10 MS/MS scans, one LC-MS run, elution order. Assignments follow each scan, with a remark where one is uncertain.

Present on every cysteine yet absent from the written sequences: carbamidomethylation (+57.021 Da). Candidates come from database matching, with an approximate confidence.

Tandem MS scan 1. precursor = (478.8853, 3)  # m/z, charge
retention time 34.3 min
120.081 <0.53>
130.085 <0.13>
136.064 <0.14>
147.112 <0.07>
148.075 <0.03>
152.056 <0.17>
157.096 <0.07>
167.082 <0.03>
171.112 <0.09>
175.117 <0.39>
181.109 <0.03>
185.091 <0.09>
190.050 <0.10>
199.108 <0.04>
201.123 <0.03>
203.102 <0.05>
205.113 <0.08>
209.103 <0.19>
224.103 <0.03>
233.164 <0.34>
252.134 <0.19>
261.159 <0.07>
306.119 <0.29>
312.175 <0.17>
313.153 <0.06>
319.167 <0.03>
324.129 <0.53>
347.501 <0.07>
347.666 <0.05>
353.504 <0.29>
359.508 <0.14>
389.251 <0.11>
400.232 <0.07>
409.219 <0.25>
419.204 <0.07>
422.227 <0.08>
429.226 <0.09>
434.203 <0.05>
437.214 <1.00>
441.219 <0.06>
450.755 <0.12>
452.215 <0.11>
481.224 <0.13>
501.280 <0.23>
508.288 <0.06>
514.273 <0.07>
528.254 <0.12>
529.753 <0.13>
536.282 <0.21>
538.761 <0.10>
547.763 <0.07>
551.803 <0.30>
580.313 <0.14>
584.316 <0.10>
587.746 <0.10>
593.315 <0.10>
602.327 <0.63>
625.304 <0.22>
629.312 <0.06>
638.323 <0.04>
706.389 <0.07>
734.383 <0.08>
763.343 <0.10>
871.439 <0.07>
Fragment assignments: 120.081 is imm(F); 175.117 is y1; 233.164 is a2; 261.159 is b2; 312.175 is y2; 313.153 is y5²⁺; 347.666 is y6-H3PO4²⁺; 441.219 is y3; 528.254 is y4; 538.761 is y10-H3PO4²⁺; 587.746 is y10²⁺; 625.304 is y5
Ranking:
1. FLPPTSS(+79.97)PSEHR - high
Organism: Homo sapiens
Order not shown by the fragments: F1-L2, P3-S7

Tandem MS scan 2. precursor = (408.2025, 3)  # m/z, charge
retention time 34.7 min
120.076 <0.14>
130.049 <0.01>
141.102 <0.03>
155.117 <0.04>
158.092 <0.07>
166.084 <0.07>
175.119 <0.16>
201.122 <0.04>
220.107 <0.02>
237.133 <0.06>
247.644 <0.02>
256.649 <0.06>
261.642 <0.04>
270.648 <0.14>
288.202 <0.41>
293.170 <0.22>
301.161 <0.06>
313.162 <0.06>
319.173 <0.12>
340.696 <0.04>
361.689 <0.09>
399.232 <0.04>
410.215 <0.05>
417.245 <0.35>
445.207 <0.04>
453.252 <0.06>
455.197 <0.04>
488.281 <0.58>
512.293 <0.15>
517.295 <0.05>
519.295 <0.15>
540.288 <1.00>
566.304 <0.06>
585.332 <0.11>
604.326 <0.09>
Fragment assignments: 158.092 is y1-NH3; 175.119 is y1; 270.648 is b6-H3PO4²⁺; 288.202 is y2; 293.170 is y5²⁺; 301.161 is b3; 319.173 is b7-H3PO4²⁺; 399.232 is y3-H2O; 417.245 is y3; 488.281 is y4; 519.295 is y10-H3PO4²⁺; 540.288 is b6-H3PO4; 585.332 is y5
Ranking:
1. SGRLS(+79.97)GPAELR - very high
Organism: Homo sapiens
Order not shown by the fragments: S1-R3, L4-G6

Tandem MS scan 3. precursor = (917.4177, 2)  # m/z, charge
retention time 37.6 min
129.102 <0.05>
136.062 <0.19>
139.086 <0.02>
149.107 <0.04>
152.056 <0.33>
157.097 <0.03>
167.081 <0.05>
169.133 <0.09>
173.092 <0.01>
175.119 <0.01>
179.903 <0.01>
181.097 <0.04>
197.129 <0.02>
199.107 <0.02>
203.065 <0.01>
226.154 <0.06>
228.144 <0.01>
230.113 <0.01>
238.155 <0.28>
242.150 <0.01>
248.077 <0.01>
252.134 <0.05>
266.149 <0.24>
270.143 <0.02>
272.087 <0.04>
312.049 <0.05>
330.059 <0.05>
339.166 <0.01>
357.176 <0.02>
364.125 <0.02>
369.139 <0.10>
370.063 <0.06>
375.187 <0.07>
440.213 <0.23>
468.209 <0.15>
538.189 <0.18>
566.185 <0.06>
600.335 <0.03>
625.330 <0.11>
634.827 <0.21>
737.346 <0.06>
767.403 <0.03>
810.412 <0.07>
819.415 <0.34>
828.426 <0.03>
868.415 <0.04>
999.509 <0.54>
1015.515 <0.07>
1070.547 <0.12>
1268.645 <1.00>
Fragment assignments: 169.133 is PV-CO internal; 173.092 is y2-H2O; 181.097 is PT-H2O internal; 197.129 is PV internal; 199.107 is PT internal; 203.065 is b2; 226.154 is PK internal; 252.134 is PTA-H2O internal; 270.143 is PTA internal; 272.087 is b3-H3PO4; 357.176 is y4-H2O; 364.125 is S(+79.97)PV internal; 369.139 is b4-H3PO4; 370.063 is b3; 375.187 is y4; 468.209 is b5-H3PO4; 538.189 is a5; 566.185 is b5; 600.335 is y6; 634.827 is y14²⁺; 737.346 is b8-H3PO4; 767.403 is y17-H3PO4²⁺; 999.509 is y11; 1070.547 is y12; 1268.645 is y14
Ranking:
1. SDS(+79.97)PVPTAPTSGGPKPSTA - high
Organism: Homo sapiens
Order not shown by the fragments: S1-D2, P4-V5, P6-T7, P9-G13, P14-K15, P16-A19

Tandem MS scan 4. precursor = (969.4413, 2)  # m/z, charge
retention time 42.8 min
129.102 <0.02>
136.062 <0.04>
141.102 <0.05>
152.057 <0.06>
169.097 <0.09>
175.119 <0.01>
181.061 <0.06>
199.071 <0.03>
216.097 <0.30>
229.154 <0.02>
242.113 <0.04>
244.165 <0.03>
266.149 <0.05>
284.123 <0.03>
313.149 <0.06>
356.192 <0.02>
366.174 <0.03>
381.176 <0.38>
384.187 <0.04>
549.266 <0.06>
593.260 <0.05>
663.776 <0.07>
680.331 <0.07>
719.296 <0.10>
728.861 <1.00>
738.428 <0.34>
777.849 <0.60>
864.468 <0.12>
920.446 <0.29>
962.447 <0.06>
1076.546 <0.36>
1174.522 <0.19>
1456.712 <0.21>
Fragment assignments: 141.102 is PA-CO internal; 169.097 is PA internal; 199.071 is b2-NH3; 216.097 is b2; 229.154 is y2; 266.149 is PAP internal; 284.123 is PAD internal; 313.149 is b3; 356.192 is a4; 366.174 is b4-H2O; 381.176 is PPAD internal; 384.187 is b4; 549.266 is PAPPAD internal; 593.260 is PPADPD internal; 680.331 is y15-H3PO4²⁺; 728.861 is y16-H3PO4²⁺; 738.428 is y8; 777.849 is y16²⁺; 864.468 is y10-H3PO4; 920.446 is precursor-H3PO4²⁺; 962.447 is y10; 1076.546 is y12-H3PO4; 1174.522 is y12; 1456.712 is y16-H3PO4
Ranking:
1. SQPAPPADPDGS(+79.97)PGGAARPI - high
Organism: Homo sapiens
Order not shown by the fragments: S1-Q2, P5-D8, P9-D10, G11-S12, P13-R18, P19-I20

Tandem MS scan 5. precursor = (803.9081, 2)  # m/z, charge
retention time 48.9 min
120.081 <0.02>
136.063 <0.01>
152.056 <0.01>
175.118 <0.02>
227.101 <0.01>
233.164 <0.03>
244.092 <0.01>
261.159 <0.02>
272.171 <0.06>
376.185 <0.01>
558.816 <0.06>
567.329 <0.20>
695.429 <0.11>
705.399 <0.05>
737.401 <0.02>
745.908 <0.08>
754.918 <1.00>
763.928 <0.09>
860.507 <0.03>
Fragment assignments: 120.081 is imm(F); 175.118 is y1; 233.164 is a2; 244.092 is DQ internal; 261.159 is b2; 272.171 is y2; 376.185 is b3; 567.329 is y10-H3PO4²⁺; 695.429 is y6; 754.918 is precursor-H3PO4²⁺
Ranking:
1. LFDQQLS(+79.97)PGLRPR - high
Organism: Homo sapiens
Order not shown by the fragments: L1-F2, Q4-S7, P8-R11

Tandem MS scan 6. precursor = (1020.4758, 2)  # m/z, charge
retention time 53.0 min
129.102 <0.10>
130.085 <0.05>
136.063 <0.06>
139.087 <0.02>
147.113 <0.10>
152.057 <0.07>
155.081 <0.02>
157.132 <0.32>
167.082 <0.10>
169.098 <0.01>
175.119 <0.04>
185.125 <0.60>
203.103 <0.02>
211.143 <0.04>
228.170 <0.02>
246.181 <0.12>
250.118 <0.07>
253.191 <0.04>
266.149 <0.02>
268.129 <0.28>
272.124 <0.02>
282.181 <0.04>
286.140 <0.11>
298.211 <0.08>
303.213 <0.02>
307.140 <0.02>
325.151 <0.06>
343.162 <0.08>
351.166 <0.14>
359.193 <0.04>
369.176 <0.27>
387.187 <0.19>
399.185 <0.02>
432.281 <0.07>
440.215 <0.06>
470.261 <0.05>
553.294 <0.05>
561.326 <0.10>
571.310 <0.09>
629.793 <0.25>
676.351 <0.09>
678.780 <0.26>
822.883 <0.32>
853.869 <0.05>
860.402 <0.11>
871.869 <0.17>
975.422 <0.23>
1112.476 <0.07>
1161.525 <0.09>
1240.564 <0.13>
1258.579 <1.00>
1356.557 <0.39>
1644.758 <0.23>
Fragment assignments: 129.102 is y1-H2O; 130.085 is y1-NH3; 147.113 is y1; 157.132 is a2; 203.103 is TT internal; 211.143 is IP internal; 228.170 is y2-H2O; 246.181 is y2; 268.129 is PST-H2O internal; 286.140 is PST internal; 298.211 is b3; 387.187 is PSTT internal; 399.185 is PSVD internal; 432.281 is y4; 561.326 is y5; 629.793 is y12-H3PO4²⁺; 676.351 is y6; 678.780 is y12²⁺; 822.883 is y16-H3PO4²⁺; 860.402 is y8-H3PO4; 871.869 is y16²⁺; 975.422 is y9-H3PO4; 1161.525 is y11-H3PO4; 1258.579 is y12-H3PO4; 1356.557 is y12; 1644.758 is y16-H3PO4
Ranking:
1. AIIPSTTPSVDS(+79.97)DDESVVK - high
Organism: Homo sapiens
Order not shown by the fragments: A1-I3, P4-T7, P8-D13, S16-V17

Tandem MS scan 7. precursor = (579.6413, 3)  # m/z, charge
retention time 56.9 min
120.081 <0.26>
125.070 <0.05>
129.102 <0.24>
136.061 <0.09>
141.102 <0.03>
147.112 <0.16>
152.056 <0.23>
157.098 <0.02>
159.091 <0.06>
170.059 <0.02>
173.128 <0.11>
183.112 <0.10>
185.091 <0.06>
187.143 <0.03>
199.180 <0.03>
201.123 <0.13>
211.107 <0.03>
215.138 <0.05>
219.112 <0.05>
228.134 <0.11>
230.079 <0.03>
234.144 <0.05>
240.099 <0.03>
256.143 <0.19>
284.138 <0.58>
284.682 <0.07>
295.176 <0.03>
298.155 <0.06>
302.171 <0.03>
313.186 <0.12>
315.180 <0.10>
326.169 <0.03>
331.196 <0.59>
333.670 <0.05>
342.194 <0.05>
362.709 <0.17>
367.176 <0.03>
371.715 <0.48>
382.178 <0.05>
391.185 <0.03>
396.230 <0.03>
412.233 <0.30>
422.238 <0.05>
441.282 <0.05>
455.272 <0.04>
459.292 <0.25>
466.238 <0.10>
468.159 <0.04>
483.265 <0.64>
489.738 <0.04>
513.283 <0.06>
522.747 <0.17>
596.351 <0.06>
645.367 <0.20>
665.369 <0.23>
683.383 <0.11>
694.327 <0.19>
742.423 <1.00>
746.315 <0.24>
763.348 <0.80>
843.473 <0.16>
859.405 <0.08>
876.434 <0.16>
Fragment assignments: 129.102 is y1-H2O; 147.112 is y1; 201.123 is y2-NH3; 298.155 is b3-NH3; 315.180 is b3; 382.178 is b7²⁺; 412.233 is b4; 422.238 is y7-H2O²⁺; 455.272 is a5; 466.238 is b5-NH3; 483.265 is b5; 596.351 is b6; 665.369 is b7-H3PO4; 746.315 is b7-NH3; 763.348 is b7; 843.473 is y7-H2O; 859.405 is b8-NH3; 876.434 is b8
Ranking:
1. ASRPALS(+79.97)LQ(+0.98)ETRKAK - very low
2. ASRPALS(+79.97)LQETRKAK with an M+1 precursor - very low
The 1 Da shift has two readings: isotope or deamidation.

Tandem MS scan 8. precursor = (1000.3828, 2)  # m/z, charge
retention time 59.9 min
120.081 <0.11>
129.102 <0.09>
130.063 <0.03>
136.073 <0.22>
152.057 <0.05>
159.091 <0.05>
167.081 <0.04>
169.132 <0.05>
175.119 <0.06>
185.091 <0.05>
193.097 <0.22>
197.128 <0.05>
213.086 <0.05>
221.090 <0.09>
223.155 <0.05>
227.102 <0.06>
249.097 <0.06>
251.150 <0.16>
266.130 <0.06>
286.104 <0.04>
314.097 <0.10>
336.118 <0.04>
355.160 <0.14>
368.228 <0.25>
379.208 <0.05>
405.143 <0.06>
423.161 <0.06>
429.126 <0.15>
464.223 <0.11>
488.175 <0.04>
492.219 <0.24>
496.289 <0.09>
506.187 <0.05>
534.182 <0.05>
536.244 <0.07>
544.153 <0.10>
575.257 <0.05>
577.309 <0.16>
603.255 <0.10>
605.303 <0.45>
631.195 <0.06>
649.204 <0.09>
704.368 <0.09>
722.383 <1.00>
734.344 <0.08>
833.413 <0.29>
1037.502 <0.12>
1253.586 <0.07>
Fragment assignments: 136.073 is imm(Y); 159.091 is imm(W); 193.097 is a2; 221.090 is b2; 223.155 is HL-CO internal; 227.102 is EP internal; 251.150 is HL internal; 336.118 is b3; 355.160 is PEQ internal; 368.228 is y3; 379.208 is QHL internal; 405.143 is b4-H3PO4; 492.219 is PEQH internal; 496.289 is y4; 534.182 is b5-H3PO4; 605.303 is PEQHL internal; 649.204 is b6-H3PO4; 704.368 is y6-H2O; 722.383 is y6; 833.413 is y7-H2O; 1037.502 is y8; 1253.586 is y10
Ranking:
1. GYDS(+79.97)EDDTWEPEQHLV - very high
Organism: Homo sapiens
Order not shown by the fragments: G1-Y2, S4-D6, D7-T8, W9-E10, P11-E12, H14-V16

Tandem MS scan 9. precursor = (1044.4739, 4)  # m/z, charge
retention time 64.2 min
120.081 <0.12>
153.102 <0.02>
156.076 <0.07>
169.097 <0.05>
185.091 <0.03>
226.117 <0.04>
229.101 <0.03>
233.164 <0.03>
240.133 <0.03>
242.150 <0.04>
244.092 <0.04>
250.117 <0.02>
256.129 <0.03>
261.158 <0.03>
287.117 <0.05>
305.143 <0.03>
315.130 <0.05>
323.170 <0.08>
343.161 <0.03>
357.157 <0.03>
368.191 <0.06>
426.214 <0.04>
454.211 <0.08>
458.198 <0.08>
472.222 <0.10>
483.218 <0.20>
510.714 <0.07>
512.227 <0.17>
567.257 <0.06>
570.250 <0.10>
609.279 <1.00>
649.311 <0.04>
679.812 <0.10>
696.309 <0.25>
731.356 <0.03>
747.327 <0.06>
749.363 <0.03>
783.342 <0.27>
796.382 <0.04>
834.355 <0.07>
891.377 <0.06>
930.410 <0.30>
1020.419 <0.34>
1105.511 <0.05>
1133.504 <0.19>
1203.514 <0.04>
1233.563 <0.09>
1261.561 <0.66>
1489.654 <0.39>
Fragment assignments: 120.081 is imm(F); 242.150 is b2; 747.327 is b6; 1105.511 is a10; 1133.504 is b10; 1233.563 is y22²⁺
Ranking:
1. LQDNFETDAVYDLPSSSEDQLLEHAEGQPVACNGHCK with an M+1 precursor - very low
2. LQDNFETDAVYDLPSSSEDQLLEHAEGQPVACN(+0.98)GHCK - very low
The 1 Da shift has two readings: isotope or deamidation.

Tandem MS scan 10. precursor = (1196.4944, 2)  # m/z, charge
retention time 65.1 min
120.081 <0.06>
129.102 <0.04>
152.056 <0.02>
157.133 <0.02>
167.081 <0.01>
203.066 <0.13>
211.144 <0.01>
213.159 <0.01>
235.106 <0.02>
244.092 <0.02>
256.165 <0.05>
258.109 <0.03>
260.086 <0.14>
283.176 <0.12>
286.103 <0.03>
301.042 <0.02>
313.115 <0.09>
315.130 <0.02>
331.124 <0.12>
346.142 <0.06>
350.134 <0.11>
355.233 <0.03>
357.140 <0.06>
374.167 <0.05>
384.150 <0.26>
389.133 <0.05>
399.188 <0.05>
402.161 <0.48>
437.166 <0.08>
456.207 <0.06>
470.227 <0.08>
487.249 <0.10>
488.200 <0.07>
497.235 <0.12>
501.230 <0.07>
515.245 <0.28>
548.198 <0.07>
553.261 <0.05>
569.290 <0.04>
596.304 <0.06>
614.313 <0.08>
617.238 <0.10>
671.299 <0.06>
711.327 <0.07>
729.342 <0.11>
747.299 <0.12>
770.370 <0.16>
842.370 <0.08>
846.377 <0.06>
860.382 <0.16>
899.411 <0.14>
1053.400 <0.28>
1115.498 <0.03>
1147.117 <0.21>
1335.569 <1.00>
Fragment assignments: 120.081 is imm(F); 203.066 is y2-H3PO4; 213.159 is IV internal; 235.106 is SF internal; 244.092 is GDA internal; 256.165 is AAI internal; 258.109 is DAA internal; 260.086 is b3; 283.176 is PGK internal; 301.042 is y2; 313.115 is b4-H2O; 315.130 is GDAA internal; 331.124 is b4; 346.142 is VDM internal; 350.134 is y3-H3PO4; 355.233 is AAIV internal; 374.167 is a5; 384.150 is b5-H2O; 389.133 is PMC internal; 402.161 is b5; 437.166 is y4-H3PO4; 487.249 is a6; 488.200 is PMCV internal; 497.235 is b6-H2O; 515.245 is b6; 596.304 is b7-H2O; 614.313 is b7; 617.238 is PMCVE internal; 671.299 is PGKPMC internal; 711.327 is b8-H2O; 729.342 is b8; 842.370 is b9-H2O; 860.382 is b9; 1053.400 is y9-H3PO4; 1335.569 is y12-H3PO4
Ranking:
1. SGDAAIVDMVPGKPMCVESFS(+79.97)D - very high
Order not shown by the fragments: S1-D3, V10-F20, S21-D22

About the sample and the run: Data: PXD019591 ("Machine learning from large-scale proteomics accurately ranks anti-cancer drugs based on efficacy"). Sample from Homo sapiens. Sample conditions: material: cancer cell line. The digesting enzyme was trypsin. Run on Q Exactive Plus.